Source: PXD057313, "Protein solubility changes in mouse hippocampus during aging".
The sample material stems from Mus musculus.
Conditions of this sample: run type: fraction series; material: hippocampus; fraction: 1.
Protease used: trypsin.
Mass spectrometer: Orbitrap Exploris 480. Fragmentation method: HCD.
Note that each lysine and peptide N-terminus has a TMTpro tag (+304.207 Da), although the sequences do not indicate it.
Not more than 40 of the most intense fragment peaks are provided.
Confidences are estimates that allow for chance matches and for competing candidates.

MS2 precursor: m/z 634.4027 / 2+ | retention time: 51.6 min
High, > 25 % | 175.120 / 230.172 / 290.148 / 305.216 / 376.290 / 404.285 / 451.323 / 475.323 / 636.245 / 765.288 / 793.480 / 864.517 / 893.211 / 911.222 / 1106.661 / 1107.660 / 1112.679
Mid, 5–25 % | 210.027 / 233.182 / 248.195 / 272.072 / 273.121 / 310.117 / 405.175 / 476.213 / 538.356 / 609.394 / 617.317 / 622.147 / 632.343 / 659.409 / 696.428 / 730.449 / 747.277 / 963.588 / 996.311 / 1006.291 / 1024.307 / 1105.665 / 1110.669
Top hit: VAPSASK
Conf.: 0.99
PTMs: only the fixed ones; Monoisotopic mass: 1266.7793 Da; Error: +9.1 ppm; Bond coverage: 6 of 6; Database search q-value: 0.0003; Source protein: Rho GTPase-activating protein 44 (Arhgap44, Q5SSM3); Residues: 292-298; Species: Mus musculus; Measured neutral mass: 1266.791 Da; Order taken from the database: none
Peak labels: 305.22 -> cleaved tag | 376.29 -> a1 | 404.29 -> b1 | 451.32 -> y1 | 475.32 -> b2 | 538.36 -> y2 | 609.39 -> y3 | 659.41 -> b4 | 696.43 -> y4 | 730.45 -> b5 | 793.48 -> y5 | 864.52 -> y6